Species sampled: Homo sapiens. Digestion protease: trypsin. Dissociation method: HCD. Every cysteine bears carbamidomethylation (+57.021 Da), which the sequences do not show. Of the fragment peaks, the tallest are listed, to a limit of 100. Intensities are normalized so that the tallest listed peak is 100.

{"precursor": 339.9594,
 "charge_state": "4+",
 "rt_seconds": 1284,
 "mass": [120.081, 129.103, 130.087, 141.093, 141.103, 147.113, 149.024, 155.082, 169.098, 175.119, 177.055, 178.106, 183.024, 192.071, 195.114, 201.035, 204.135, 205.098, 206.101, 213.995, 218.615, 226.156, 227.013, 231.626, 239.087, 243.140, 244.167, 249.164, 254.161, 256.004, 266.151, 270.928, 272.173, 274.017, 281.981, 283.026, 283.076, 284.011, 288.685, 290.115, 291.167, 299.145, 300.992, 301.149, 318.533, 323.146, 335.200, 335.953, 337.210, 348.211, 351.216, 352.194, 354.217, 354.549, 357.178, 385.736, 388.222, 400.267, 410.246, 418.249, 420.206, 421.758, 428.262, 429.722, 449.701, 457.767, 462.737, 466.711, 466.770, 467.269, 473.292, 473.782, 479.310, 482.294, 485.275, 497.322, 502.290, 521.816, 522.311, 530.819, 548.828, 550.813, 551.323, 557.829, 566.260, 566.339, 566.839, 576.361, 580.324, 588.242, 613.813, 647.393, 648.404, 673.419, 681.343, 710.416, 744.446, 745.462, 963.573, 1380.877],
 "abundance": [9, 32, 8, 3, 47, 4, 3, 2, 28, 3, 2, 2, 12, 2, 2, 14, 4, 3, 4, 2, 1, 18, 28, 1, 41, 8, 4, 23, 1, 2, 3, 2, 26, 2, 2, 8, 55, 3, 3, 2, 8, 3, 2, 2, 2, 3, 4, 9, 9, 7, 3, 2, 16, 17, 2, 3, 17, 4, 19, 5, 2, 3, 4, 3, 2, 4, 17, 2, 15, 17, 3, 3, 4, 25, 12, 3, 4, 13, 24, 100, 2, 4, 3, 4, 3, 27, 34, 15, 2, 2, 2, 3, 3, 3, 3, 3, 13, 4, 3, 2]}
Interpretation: KPAPPRPKPPSGK (0.99)
Calculated mass: 1355.8038 Da; Matched intensity: 49%; Backbone bonds with an ion: 11 of 12; Protein match: Epidermal growth factor receptor substrate 15-like 1 (EPS15L1, Q9UBC2); Residues: 783-795; Taxon: Homo sapiens; Neutral mass: 1355.808 Da; Stretches of unproven order: P5-R6
Peak labels:
m/z 129.10: y1-18
m/z 130.09: y1-17
m/z 147.11: y1
m/z 204.14: y2
m/z 226.16: b2
m/z 243.14: y5^2
m/z 266.15: internal PAP
m/z 291.17: y3
m/z 351.22: internal PPR
m/z 354.22: y10^3
m/z 354.55: y10^3 isotope
m/z 388.22: y4
m/z 410.25: y12^3
m/z 428.26: b8-17^2
m/z 467.27: y5-18
m/z 473.29: b5-18
m/z 473.78: y9-17^2
m/z 479.31: internal PRPK
m/z 482.29: y9^2
m/z 485.28: y5
m/z 521.82: y10-18^2
m/z 522.31: y10-17^2
m/z 530.82: y10^2
m/z 557.83: y11-17^2
m/z 566.34: y11^2
m/z 566.84: y11^2 isotope
m/z 576.36: internal PPRPK
m/z 647.39: b6
m/z 673.42: internal PPRPKP
m/z 710.42: y7
m/z 744.45: b7
m/z 963.57: y9